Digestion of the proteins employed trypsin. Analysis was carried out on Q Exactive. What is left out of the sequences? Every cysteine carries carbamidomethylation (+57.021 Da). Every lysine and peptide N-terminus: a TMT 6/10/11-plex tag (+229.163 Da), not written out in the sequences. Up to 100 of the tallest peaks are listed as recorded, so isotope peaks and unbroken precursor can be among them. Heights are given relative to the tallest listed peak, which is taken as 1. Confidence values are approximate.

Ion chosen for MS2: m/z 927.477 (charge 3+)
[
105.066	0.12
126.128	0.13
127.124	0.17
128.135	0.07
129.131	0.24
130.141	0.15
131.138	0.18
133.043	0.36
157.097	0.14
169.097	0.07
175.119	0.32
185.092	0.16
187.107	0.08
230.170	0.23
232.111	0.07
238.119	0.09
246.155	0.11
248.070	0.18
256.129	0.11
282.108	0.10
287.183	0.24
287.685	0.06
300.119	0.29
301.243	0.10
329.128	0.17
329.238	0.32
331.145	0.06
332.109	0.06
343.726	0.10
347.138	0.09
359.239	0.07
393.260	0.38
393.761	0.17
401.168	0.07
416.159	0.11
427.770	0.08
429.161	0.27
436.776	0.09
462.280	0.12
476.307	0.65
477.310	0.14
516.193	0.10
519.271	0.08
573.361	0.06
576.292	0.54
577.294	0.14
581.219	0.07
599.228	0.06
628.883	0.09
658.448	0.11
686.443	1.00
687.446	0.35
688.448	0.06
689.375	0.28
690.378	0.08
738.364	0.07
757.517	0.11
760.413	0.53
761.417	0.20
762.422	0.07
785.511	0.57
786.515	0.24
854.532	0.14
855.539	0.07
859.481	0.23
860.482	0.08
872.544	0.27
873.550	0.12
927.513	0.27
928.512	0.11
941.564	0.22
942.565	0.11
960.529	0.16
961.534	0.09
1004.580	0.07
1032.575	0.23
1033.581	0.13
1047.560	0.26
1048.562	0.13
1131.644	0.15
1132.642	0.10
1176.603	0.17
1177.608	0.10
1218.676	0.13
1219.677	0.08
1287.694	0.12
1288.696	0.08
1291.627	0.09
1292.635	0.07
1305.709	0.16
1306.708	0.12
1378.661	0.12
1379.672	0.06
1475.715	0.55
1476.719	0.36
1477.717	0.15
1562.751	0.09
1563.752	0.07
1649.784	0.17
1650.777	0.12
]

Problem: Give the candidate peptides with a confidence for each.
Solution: VFPLVSCVSSPSDESTVALGCLAR 99%

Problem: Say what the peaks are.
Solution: 175.119 = y1 +R; 246.155 = y2 +A; 359.239 = y3 +L; 519.271 = y4 +C; 576.292 = y5 +G; 689.375 = y6 +L; 760.413 = y7 +A; 859.481 = y8 +V; 960.529 = y9 +T; 1047.560 = y10 +S; 1176.603 = y11 +E; 1291.627 = y12 +D; 1378.661 = y13 +S; 1475.715 = y14 +P; 738.364 = y14++; 1562.751 = y15 +S; 1649.784 = y16 +S; 329.238 = b1 +V; 476.307 = b2 +F; 573.361 = b3 +P; 686.443 = b4 +L; 785.511 = b5 +V; 872.544 = b6 +S; 1032.575 = b7 +C; 1131.644 = b8 +V; 1218.676 = b9 +S; 1305.709 = b10 +S; 854.532 = b6-H2O; 1287.694 = b10-H2O; 301.243 = a1; 658.448 = a4; 757.517 = a5; 1004.580 = a7; 157.097 = internal SP-CO; 169.097 = internal VS-H2O; 185.092 = internal SP; 187.107 = internal VS; 248.070 = internal SC; 282.108 = internal PSD-H2O; 300.119 = internal PSD; 329.128 = internal VSC-H2O; 331.145 = internal LGC; 332.109 = internal SDE; 347.138 = internal VSC; 429.161 = internal PSDE; 516.193 = internal PSDES; 133.043 = C(cam) immonium; 230.170 = tag ion; 126.128 = tag reporter; 127.124 = tag reporter; 128.135 = tag reporter; 129.131 = tag reporter; 130.141 = tag reporter; 131.138 = tag reporter; 477.310 = b2 M+1; 577.294 = y5 M+1; 687.446 = b4 M+1; 688.448 = b4 M+2; 690.378 = y6 M+1; 761.417 = y7 M+1; 762.422 = y7 M+2; 786.515 = b5 M+1; 855.539 = b6-H2O M+1; 860.482 = y8 M+1; 873.550 = b6 M+1; 961.534 = y9 M+1; 1033.581 = b7 M+1; 1048.562 = y10 M+1; 1132.642 = b8 M+1; 1177.608 = y11 M+1; 1219.677 = b9 M+1; 1288.696 = b10-H2O M+1; 1292.635 = y12 M+1; 1306.708 = b10 M+1; 1379.672 = y13 M+1; 1476.719 = y14 M+1; 1477.717 = y14 M+2; 1563.752 = y15 M+1; 1650.777 = y16 M+1

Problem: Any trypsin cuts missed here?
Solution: No.

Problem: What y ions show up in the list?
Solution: y1, y2, y3, y4, y5, y6, y7, y8, y9, y10, y11, y12, y13, y14, y15 and y16.

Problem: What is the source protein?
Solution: Ig mu chain C region (A0A3Q1M032), residues 53 to 76 (shared; other genes: 1).